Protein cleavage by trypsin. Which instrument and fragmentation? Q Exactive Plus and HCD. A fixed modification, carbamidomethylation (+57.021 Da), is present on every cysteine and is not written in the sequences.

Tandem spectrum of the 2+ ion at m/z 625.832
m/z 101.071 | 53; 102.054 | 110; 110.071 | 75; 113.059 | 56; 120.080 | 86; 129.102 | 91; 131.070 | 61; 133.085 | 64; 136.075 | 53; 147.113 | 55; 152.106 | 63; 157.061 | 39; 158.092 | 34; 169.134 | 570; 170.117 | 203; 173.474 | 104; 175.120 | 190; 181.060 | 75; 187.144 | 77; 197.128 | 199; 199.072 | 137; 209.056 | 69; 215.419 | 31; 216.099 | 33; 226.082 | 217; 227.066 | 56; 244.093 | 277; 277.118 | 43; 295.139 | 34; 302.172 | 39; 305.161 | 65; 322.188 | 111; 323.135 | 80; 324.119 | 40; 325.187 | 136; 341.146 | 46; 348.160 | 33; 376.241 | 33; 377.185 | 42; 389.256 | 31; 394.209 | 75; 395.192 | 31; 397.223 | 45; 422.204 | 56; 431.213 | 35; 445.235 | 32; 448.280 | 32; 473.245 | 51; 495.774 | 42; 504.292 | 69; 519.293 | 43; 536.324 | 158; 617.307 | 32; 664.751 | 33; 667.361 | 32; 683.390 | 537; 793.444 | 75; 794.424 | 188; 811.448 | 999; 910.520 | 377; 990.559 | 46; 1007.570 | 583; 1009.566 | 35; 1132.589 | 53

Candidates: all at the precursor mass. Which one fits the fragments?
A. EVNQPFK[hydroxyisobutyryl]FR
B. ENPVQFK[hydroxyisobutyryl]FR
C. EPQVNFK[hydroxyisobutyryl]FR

Option B. Matches among the b and y ions: 4 for A, 10 for B and 4 for C.

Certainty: strong
Peaks accounted for: 101.071 immonium Q, 102.054 a(1), 120.080 immonium F, 158.092 y(1)-NH3, 169.134 internal PV-CO, 175.120 y(1), 197.128 internal PV, 216.099 a(2), 226.082 b(2)-H2O, 227.066 b(2)-NH3, 244.093 b(2), 305.161 y(2)-NH3, 322.188 y(2), 323.135 b(3)-H2O, 324.119 b(3)-NH3, 325.187 internal PVQ, 341.146 b(3), 422.204 b(4)-H2O, 495.774 y(7)-NH3 2+, 504.292 y(7) 2+, 519.293 y(3)-NH3, 536.324 y(3), 683.390 y(4), 794.424 y(5)-NH3, 811.448 y(5), 910.520 y(6), 1007.570 y(7)